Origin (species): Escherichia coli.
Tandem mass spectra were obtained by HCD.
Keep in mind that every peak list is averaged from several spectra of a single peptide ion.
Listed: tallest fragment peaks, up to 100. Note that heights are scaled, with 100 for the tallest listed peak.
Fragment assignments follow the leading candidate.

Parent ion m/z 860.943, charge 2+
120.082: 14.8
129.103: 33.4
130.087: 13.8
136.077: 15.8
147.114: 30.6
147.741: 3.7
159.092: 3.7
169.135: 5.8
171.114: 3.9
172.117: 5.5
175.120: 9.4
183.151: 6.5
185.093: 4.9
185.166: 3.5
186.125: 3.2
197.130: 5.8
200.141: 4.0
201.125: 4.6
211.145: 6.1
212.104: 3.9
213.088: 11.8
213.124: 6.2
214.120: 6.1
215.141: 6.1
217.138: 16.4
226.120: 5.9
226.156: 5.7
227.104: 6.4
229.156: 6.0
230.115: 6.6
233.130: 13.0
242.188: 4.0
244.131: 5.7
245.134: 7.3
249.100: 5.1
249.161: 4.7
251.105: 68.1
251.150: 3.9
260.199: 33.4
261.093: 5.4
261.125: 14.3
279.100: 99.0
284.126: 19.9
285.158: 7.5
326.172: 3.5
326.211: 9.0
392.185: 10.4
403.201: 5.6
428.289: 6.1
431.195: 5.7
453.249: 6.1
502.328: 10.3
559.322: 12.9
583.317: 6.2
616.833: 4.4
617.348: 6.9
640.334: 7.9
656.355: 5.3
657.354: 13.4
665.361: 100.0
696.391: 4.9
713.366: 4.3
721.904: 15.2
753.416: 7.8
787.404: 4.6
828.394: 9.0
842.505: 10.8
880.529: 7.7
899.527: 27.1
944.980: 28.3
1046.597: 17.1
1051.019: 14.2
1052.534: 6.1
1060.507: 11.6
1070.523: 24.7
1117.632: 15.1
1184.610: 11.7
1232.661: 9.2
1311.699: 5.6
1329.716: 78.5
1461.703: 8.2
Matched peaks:
120.082	imm. F
129.103	y_1-H2O
130.087	y_1-NH3
136.077	imm. Y
147.114	y_1
183.151	LP-CO internal
185.093	PD-CO internal
211.145	LP internal
213.088	PD internal
226.156	PK internal
242.188	y_2-H2O
244.131	KD internal
251.105	a_2
260.199	y_2
279.100	b_2
284.126	PDA internal
326.172	LPD internal
392.185	b_3
431.195	PDAF internal
502.328	y_4
559.322	y_10^2+
583.317	PKDLE internal
616.833	y_11^2+
656.355	y_12-H2O^2+
665.361	y_12^2+
696.391	PKDLEI internal
721.904	y_13^2+
842.505	y_7
899.527	y_8
1046.597	y_9
1117.632	y_10
1232.661	y_11
1311.699	y_12-H2O
1329.716	y_12
1461.703	b_13
Possible peptides:
1. DYLPDAFGPKDLEIK (almost certain, 99%)
Monoisotopic mass: 1719.8720 Da
Taxon: Escherichia coli
Order not fixed by the main ion series: D1-Y2, P9-D11, L12-E13